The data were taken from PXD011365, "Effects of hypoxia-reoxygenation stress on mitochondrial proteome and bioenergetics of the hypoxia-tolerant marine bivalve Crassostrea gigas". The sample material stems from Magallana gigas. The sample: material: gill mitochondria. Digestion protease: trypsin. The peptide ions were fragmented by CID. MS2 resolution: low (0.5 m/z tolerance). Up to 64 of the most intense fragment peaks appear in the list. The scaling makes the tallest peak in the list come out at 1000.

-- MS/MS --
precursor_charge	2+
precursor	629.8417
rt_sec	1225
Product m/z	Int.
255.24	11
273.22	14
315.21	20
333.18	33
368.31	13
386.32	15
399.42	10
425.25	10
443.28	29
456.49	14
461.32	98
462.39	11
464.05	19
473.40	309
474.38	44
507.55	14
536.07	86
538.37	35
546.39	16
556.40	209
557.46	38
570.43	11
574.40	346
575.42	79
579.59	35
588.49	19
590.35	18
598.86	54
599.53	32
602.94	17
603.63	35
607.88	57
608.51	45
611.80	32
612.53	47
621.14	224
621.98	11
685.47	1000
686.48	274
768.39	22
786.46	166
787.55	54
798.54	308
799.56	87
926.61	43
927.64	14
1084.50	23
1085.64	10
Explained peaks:
685.47	y6
574.40	b6
473.40	y4
798.54	y7
686.48	y6+i
621.14	parent-H2O(2+)
556.40	b6-H2O
786.46	b8
461.32	b5
799.56	y7+i
536.07	y10(2+)
575.42	b6+i
787.55	b8+i
474.38	y4+i
926.61	y8
579.59	y11(2+)
333.18	b4
443.28	b5-H2O
1084.50	b11
768.39	b8-H2O
315.21	b4-H2O
927.64	y8+i
462.39	b5+i
1085.64	b11+i
Best hit: TSGSKIPDNAIR - firm
Modified residues: none | Molecular formula: C52H91N17O19 | Calculated monoisotopic mass: 1257.6677 Da | Bond coverage: 7 of 11 | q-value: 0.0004